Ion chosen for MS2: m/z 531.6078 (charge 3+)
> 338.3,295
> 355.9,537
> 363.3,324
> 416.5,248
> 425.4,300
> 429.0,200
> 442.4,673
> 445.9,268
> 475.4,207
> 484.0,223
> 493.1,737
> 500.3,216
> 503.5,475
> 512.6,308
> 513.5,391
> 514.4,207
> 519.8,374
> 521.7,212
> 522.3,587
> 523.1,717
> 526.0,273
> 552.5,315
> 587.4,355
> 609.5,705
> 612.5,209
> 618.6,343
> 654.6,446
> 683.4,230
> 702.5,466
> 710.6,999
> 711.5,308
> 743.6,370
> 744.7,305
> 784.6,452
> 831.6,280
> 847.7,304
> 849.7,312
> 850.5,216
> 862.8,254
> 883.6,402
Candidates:
#1 DGLTHFLVTGDVYR [0.90]
Monoisotopic mass: 1591.7995 Da
Bonds covered: 6 of 13
Protein's organism: Selaginella moellendorffii
Residues whose order the peaks leave open: D1-L3, T4-L7, D11-V12, Y13-R14
Peak assignments: 338.3 [y2], 442.4 [b8 2+], 484.0 [b9-H2O 2+], 493.1 [b9 2+], 521.7 [b10 2+], 526.0 [p-H2O 3+], 552.5 [y4], 609.5 [y5], 654.6 [y11 2+], 710.6 [y6], 711.5 [y6 13C], 784.6 [b7], 883.6 [b8]

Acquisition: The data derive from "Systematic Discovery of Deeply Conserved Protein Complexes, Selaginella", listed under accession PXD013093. The sample was obtained from Selaginella moellendorffii. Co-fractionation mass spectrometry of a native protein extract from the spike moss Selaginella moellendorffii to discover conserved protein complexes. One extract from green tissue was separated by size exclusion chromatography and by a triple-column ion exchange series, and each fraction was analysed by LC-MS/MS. Sample conditions: run type: fraction series; material: green tissue; extract: native protein extract, size exclusion chromatography; fraction: SEC fraction 12. Protein digestion was performed with trypsin. Instrument | Orbitrap Fusion Lumos. Expect fragment mass errors of up to 0.5 m/z.